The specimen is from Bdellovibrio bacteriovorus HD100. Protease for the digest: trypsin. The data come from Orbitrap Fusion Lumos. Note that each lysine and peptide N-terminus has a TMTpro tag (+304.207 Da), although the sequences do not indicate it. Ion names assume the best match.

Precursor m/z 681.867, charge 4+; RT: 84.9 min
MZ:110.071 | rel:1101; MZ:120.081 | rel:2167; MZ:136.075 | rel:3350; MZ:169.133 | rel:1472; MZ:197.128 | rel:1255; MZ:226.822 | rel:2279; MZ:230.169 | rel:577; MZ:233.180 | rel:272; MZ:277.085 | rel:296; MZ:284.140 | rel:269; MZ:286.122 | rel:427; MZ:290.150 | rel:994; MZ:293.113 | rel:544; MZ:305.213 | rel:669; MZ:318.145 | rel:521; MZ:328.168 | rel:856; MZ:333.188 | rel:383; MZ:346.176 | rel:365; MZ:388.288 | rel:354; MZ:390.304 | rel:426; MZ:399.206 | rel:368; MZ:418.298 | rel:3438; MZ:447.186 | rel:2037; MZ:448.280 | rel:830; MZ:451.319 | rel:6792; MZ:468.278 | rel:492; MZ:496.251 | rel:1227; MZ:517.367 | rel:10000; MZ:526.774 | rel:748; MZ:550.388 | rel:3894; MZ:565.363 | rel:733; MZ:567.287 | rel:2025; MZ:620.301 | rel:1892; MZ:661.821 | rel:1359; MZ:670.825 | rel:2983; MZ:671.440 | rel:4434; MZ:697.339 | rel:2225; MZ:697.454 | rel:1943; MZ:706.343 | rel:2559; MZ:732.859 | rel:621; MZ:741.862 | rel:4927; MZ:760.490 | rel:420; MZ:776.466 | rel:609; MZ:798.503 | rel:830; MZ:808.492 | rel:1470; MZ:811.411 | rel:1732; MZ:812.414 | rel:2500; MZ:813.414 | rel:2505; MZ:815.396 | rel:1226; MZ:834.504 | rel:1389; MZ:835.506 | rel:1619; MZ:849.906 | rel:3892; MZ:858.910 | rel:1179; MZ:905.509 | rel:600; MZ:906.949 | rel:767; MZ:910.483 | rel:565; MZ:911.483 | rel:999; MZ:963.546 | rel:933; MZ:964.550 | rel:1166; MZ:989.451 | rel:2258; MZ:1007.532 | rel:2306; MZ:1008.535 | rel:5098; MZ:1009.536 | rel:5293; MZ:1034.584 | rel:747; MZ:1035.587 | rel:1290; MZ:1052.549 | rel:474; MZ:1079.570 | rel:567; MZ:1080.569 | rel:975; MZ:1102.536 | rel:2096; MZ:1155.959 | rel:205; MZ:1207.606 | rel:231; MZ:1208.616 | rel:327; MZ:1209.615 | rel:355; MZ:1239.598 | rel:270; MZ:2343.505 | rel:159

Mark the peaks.
* 451.319 = y(1) +K
* 550.388 = y(2) +V
* 697.454 = y(3) +F
* 798.503 = y(4) +T
* 448.280 = y(5) 2+ +P
* 468.278 = b(1) +Y
* 989.451 = b(5)
* 1102.536 = b(6) +L
* 1239.598 = b(7) +H
* 620.301 = b(7) 2+
* 670.825 = b(8) 2+ +T
* 706.343 = b(9) 2+ +A
* 741.862 = b(10) 2+ +A
* 815.396 = b(11) 2+ +F
* 858.910 = b(12) 2+ +S
* 661.821 = b(8)-H2O 2+
* 697.339 = b(9)-H2O 2+
* 732.859 = b(10)-H2O 2+
* 849.906 = b(12)-H2O 2+
* 290.150 = internal AAF
* 328.168 = internal PTF-H2O
* 346.176 = internal PTF
* 110.071 = imm. H
* 120.081 = imm. F
* 136.075 = imm. Y
* 305.213 = cleaved tag

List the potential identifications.
YYNEDLHTAAFSLPTFVK
Posterior probability: 0.99

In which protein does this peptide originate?
S-adenosylmethionine decarboxylase proenzyme (speE, Q6MHD4), residues 404 to 421.